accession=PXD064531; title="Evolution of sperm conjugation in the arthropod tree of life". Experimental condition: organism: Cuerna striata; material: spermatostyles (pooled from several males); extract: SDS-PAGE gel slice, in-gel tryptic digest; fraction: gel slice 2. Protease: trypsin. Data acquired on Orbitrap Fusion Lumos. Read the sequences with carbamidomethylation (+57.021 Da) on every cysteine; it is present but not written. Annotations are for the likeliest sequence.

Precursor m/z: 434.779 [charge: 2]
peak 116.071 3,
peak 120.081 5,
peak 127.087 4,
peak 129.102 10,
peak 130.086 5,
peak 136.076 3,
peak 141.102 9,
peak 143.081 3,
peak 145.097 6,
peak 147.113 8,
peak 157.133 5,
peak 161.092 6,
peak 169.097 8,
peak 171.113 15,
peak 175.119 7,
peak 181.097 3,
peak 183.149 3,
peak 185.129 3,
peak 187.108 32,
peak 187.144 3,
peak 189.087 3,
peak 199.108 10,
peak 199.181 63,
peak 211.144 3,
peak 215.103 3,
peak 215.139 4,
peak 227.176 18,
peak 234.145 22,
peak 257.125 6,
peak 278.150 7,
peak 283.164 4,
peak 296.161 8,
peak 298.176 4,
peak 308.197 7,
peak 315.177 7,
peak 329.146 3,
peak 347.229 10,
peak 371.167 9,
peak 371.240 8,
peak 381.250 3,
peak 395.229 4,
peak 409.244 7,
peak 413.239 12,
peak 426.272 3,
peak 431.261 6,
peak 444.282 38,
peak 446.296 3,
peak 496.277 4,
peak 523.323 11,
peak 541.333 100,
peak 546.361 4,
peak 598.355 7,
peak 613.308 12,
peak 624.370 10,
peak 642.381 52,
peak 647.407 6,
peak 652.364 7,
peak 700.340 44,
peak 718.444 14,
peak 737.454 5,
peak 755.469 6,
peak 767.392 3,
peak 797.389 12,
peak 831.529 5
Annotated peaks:
- y1, 147.113
- y2, 234.145
- y3, 347.229
- y4, 444.282
- y5, 541.333
- y6, 642.381
- y7, 755.469
- b2, 227.176
- y1-H2O, 129.102
- y1-NH3, 130.086
- y4-H2O, 426.272
- y5-H2O, 523.323
- y6-H2O, 624.370
- y7-H2O, 737.454
- a2, 199.181
- int(TP-CO), 171.113
- int(TP-H2O), 181.097
- int(PL-CO), 183.149
- int(IT-CO), 187.144
- int(TP), 199.108
- int(PL), 211.144
- int(IT), 215.139
- int(TPP-H2O), 278.150
- int(TPP), 296.161
- int(PLS), 298.176
- int(PPL), 308.197
- int(PPLS), 395.229
- int(ITPP), 409.244
Interpretation: IITPPLSK
Match confidence: secure, 99%
Calculated monoisotopic mass: 867.5430 Da; Matched intensity: 61%; Precursor neutral mass: 867.543 Da; Order not shown by the fragments: none